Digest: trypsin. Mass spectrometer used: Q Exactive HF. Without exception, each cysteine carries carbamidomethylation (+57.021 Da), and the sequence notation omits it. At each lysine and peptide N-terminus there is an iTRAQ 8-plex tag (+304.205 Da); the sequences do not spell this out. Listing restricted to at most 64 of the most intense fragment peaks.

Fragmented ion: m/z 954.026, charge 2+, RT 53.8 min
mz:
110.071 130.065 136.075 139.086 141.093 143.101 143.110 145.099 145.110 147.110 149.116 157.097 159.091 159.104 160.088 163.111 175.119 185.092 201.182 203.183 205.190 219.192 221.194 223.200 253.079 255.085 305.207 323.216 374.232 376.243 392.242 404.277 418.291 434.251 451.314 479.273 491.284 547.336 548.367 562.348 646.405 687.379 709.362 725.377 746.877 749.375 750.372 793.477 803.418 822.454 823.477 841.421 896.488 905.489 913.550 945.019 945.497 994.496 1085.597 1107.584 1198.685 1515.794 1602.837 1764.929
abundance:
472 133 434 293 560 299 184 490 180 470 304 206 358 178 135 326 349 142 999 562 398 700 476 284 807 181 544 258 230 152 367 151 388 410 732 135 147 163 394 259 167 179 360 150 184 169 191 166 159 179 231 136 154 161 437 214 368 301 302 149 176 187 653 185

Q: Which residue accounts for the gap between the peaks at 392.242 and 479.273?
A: Here the gap is 87.031, a match for serine (S) with its residue mass of 87.032.

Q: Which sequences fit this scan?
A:
#1 SSTEIGDLISTLNRP (99%)

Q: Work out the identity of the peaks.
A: {"392.242": "b(1)", "479.273": "b(2)", "687.379": "y(6)", "709.362": "b(4)", "822.454": "b(5)", "896.488": "b(14)^2+", "913.550": "y(8)", "945.019": "p-18^2+", "945.497": "p-17^2+", "994.496": "b(7)", "1085.597": "y(10)", "1107.584": "b(8)", "1198.685": "y(11)", "1515.794": "y(14)"}

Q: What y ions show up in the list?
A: y6, y8, y10, y11 and y14.

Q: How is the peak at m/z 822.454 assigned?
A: The annotation at m/z 822.454 is b(5), which stands for the first 5 residues (SSTEI), charge 1+.

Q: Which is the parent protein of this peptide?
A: Pescadillo homolog (C7M84_009561, A0A423T6M4), residues 260 to 274.